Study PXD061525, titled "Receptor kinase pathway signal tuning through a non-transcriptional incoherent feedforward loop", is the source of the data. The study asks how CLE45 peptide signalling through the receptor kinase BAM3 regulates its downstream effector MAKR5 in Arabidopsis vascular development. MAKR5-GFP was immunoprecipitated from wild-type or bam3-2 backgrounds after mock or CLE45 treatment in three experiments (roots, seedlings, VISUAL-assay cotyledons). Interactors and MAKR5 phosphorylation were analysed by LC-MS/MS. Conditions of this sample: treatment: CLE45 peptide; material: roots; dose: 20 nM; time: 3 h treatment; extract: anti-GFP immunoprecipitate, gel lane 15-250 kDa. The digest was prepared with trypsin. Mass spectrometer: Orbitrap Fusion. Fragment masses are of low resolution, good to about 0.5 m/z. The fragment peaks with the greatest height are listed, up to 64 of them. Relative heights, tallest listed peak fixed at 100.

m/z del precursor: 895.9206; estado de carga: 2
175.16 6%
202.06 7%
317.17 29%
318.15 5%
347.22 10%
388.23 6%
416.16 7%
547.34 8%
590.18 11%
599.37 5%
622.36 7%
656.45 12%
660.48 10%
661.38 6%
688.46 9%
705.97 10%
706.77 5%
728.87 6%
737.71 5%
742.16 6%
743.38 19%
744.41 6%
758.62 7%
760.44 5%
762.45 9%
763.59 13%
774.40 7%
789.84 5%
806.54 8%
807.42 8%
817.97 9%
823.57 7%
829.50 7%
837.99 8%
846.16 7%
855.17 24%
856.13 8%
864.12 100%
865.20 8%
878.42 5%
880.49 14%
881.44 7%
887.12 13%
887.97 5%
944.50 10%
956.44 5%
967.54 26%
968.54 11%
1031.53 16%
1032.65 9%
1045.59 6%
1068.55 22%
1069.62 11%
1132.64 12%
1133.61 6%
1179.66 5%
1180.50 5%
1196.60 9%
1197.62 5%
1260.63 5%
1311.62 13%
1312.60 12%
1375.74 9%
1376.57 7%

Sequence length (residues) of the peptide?
Residue count: 16.

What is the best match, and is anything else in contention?
#1 SNDVDQTSHM(ox)LTVATR, probability 99%

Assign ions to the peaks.
175.16 (y1) | 202.06 (b2) | 317.17 (b3) | 347.22 (y3) | 388.23 (a4) | 416.16 (b4) | 547.34 (y5) | 660.48 (y6) | 661.38 (y6 M+1) | 688.46 (y12^2) | 728.87 (y13-H2O^2) | 743.38 (b7-NH3) | 744.41 (b7-NH3 M+1) | 760.44 (b7) | 807.42 (y7) | 829.50 (b8-H2O) | 887.12 (precursor-H2O^2) | 944.50 (y8) | 956.44 (a9) | 1031.53 (y9) | 1032.65 (y9 M+1) | 1132.64 (y10) | 1133.61 (y10 M+1) | 1260.63 (y11) | 1375.74 (y12) | 1376.57 (y12 M+1)

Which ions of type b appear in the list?
b2, b3, b4 and b7.

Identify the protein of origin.
Ubiquitin carboxyl-terminal hydrolase 6 (UBP6, Q949Y0), residues 141 to 156; the same sequence is also encoded elsewhere (other genes: 1).